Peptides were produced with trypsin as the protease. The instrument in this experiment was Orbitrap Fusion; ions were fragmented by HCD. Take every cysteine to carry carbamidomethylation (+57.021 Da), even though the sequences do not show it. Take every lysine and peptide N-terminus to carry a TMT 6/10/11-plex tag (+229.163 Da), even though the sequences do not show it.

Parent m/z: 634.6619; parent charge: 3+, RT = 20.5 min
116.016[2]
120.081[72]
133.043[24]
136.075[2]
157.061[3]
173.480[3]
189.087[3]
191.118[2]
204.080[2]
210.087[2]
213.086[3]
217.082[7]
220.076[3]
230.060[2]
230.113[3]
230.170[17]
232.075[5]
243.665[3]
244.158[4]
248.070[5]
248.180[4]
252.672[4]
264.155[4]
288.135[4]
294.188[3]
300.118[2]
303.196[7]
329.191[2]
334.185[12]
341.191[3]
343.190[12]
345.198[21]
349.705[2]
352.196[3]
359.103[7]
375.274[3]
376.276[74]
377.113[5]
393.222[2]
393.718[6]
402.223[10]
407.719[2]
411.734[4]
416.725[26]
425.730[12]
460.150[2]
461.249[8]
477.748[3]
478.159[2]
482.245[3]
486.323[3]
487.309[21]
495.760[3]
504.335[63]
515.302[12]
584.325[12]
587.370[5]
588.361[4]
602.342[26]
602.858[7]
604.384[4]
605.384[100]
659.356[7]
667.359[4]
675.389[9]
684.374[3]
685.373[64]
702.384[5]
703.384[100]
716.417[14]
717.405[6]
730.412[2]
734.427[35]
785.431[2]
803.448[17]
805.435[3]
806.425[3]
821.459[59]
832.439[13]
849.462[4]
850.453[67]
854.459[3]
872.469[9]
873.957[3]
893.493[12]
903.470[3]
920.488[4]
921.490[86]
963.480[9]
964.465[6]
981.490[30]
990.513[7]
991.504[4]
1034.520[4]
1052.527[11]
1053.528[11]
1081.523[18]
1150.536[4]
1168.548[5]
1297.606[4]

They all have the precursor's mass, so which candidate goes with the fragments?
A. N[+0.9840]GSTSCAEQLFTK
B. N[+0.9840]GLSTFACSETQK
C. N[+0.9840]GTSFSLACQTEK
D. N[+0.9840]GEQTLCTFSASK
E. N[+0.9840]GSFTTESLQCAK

Choice B, N[+0.9840]GLSTFACSETQK. Matched fragment ions of the b and y series: 3 for A, 19 for B, 5 for C, 3 for D and 3 for E.

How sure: very strong
Peak labels:
120.081 imm F
133.043 imm C(cam)
189.087 internal ST
204.080 internal AC-28
217.082 internal SE
220.076 internal CS-28
230.060 internal CS-18
230.113 internal TQ
230.170 tag ion
232.075 internal AC
244.158 y2-17^2
248.070 internal CS
252.672 y2^2
294.188 y3-18^2
303.196 y3^2
345.198 b1
359.103 internal CSE-18
376.276 y1
377.113 internal CSE
402.223 b2
478.159 internal CSET
482.245 y6-18^2
486.323 y2-18
487.309 a3
504.335 y2
515.302 b3
584.325 b4-18
587.370 y3-18
588.361 y3-17
602.342 b4
605.384 y3
675.389 a5
685.373 b5-18
703.384 b5
716.417 y4-18
717.405 y4-17
734.427 y4
803.448 y5-18
821.459 y5
832.439 b6-18
850.453 b6
893.493 a7
921.490 b7
963.480 y6-18
964.465 y6-17
981.490 y6
1034.520 y7-18
1052.527 y7
1053.528 a8
1081.523 b8
1150.536 b9-18
1168.548 b9
1297.606 b10